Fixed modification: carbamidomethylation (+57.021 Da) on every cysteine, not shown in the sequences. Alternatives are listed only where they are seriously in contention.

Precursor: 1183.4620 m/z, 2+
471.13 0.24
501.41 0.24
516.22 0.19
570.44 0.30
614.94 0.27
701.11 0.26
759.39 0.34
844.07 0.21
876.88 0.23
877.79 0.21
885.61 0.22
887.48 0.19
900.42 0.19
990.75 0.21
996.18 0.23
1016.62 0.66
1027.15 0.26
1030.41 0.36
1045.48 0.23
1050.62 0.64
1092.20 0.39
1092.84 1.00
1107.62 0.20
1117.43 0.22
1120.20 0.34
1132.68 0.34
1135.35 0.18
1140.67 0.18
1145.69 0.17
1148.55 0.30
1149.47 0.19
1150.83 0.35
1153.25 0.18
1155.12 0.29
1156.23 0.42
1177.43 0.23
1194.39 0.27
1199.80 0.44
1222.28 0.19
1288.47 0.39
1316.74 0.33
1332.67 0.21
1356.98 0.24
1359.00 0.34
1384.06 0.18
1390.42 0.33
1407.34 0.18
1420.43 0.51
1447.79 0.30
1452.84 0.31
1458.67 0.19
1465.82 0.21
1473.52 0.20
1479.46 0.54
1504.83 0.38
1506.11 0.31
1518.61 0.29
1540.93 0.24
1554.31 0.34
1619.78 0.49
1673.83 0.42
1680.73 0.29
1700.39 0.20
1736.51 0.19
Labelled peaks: 471.13 b4-H2O | 501.41 y4 | 759.39 y6 | 887.48 y7 | 1016.62 y8 | 1092.20 b9 | 1145.69 y9 | 1479.46 b12 | 1504.83 y12 | 1619.78 y13 | 1736.51 b14
Ranked matches:
1) EEDDEEDDDEEEQEELQIK, 0.99
Elemental formula: C93H140N22O50 | Monoisotopic mass: 2364.9089 Da | Share of listed intensity explained: 20% | Protein match: Protein farnesyltransferase/geranylgeranyltransferase type-1 subunit alpha (KP509_20G004500, A0A8T2SCK5)

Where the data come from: Sample: Ceratopteris richardii. Native protein complexes of fern (Ceratopteris richardii) frond extract were separated by size exclusion chromatography to profile co-fractionating proteins. Runs are consecutive fractions of a single separation, with no treatment comparison. Digestion: trypsin. Instrument for these spectra: Orbitrap Fusion. Expect fragment mass errors of up to 0.5 m/z.